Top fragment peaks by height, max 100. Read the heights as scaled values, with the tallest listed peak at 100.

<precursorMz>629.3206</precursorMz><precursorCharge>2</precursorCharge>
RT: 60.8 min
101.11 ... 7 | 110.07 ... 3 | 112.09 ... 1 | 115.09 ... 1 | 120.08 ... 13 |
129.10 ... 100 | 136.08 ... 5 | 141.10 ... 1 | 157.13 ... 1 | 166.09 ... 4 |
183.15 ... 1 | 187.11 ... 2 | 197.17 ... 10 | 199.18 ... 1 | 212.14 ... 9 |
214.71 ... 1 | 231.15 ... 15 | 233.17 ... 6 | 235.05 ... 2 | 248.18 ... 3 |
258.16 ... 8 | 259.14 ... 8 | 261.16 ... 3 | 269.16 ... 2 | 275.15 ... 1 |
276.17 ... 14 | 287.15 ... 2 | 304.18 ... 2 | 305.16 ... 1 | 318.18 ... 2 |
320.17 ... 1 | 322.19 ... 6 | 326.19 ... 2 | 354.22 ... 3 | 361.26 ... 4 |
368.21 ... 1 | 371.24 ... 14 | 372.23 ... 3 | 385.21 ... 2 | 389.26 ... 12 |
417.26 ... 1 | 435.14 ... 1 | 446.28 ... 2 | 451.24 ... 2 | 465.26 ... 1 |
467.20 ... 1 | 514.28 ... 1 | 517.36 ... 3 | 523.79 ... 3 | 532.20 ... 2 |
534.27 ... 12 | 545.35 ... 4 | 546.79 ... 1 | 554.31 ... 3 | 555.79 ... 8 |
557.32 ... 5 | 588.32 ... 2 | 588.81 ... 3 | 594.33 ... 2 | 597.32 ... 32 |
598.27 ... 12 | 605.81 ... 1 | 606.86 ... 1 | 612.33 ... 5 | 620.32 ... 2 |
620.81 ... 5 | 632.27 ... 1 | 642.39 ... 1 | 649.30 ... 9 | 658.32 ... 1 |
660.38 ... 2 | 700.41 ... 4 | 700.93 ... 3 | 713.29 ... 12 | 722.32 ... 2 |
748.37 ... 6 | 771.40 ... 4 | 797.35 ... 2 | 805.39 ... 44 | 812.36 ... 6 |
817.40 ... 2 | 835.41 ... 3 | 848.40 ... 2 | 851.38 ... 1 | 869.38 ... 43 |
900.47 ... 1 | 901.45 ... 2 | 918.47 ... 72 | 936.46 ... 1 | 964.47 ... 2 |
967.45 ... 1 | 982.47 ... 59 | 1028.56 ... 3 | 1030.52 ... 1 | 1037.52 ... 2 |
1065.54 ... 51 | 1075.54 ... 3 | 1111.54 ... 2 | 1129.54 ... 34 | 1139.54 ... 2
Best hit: KFLGVDM(ox)ERF
Assignment confidence: 99%
Formula: C57H88N14O16S
Calculated mass: 1256.6223 Da
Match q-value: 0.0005
From protein: Ras GTPase-activating-like protein IQGAP3 (IQGAP3, Q86VI3)
Location: 1580-1589
Taxon: Homo sapiens
Measured neutral mass: 1256.627 Da
Residues the ladder does not order: none
Fragment annotation: {"y8-CH4SO": 918.47, "y8": 982.47, "y9-CH4SO": 1065.54, "y7-CH4SO": 805.39, "y7": 869.38, "y9": 1129.54, "p-CH4SO++": 597.32, "b2": 276.17, "b3-H2O": 371.24, "Imm-F": 120.08, "y5": 713.29, "y4-CH4SO": 534.27, "y4": 598.27, "b3": 389.26, "y5-CH4SO": 649.30, "b2-H2O": 258.16, "b2-NH3": 259.14, "a1": 101.11, "y2": 322.19, "y6": 812.36, "y6-CH4SO": 748.37, "p-NH3++": 620.81, "b5": 545.35, "y1": 166.09, "a3": 361.26, "a2": 248.18, "b9-CH4SO": 1028.56, "b3-NH3": 372.23, "b6": 660.38, "b4": 446.28, "p-H2O++": 620.32, "y3": 451.24, "y2-H2O": 304.18, "y8-H2O": 964.47, "internal-FLG": 318.18, "y9-H2O": 1111.54, "internal-LGVD": 385.21, "y2-NH3": 305.16, "Imm-R-NH3": 112.09, "b9++": 546.79, "b8": 936.46}

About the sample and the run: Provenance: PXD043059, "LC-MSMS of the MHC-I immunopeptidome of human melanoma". Sample: Homo sapiens. Experimental condition: extract: MHC class I immunoprecipitated peptides. The peptides were not produced by a protease digestion step. Run on orbitrap.